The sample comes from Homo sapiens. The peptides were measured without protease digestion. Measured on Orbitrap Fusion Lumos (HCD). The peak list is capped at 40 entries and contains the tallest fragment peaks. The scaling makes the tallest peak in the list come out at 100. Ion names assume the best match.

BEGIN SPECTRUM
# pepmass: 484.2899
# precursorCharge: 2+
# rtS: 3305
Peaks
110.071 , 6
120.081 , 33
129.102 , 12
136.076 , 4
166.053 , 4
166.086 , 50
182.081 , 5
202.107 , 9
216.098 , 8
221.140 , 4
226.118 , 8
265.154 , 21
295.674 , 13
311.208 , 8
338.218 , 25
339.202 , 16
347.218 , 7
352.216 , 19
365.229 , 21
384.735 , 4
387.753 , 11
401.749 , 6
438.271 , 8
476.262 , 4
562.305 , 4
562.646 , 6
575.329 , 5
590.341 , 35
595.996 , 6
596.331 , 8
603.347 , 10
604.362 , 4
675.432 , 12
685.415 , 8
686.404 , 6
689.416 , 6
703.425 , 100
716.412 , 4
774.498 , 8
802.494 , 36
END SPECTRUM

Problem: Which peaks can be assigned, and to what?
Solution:
b7: 703.425
y1: 166.086
b8: 802.494
b6: 590.341
imm. F: 120.081
b3: 365.229
y2: 265.154
b7++: 352.216
int PGAI: 339.202
b6++: 295.674
a7: 675.432
y6: 603.347
int PGAIV: 438.271
b7-H2O: 685.415
int PGA: 226.118
a8: 774.498
b3-H2O: 347.218
imm. H: 110.071
b8++: 401.749
b7-NH3: 686.404

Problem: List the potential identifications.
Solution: KVHPGAIVF
Estimated confidence: almost certain, 99%

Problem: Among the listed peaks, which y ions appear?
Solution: y1, y2 and y6.

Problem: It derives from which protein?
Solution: Protein C-mannosyl-transferase DPY19L1 (DPY19L1, Q2PZI1), residues 498 to 506.